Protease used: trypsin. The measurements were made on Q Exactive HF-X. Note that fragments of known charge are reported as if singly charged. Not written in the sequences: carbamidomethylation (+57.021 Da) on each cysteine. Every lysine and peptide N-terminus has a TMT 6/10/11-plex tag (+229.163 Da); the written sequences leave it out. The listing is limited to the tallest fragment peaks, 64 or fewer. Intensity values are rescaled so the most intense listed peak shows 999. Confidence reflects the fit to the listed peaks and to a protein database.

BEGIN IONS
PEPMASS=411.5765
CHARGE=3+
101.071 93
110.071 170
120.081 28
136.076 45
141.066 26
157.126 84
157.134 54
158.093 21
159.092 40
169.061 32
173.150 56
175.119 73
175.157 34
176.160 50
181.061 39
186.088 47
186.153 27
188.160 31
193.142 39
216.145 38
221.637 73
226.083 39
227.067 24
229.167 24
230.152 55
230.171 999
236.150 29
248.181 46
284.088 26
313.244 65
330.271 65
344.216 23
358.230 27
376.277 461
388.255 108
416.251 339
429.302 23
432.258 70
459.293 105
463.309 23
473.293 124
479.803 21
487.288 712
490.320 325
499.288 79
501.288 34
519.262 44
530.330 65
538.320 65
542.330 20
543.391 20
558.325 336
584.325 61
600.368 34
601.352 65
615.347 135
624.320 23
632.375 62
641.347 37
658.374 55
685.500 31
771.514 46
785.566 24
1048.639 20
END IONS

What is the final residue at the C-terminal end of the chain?
K = lysine.

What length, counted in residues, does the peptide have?
Its length is 7 residues.

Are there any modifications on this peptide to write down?
None.

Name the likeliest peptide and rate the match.
WAAGQNK (0.99)

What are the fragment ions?
101.071 → imm. Q
158.093 → int. GQ-CO
159.092 → imm. W
186.088 → int. GQ
230.171 → tag ion
376.277 → y1
388.255 → a1
416.251 → b1
459.293 → a2
473.293 → y2-NH3
487.288 → b2
490.320 → y2
530.330 → a3
558.325 → b3
600.368 → y3-H2O
601.352 → y3-NH3
615.347 → b4
658.374 → y4-NH3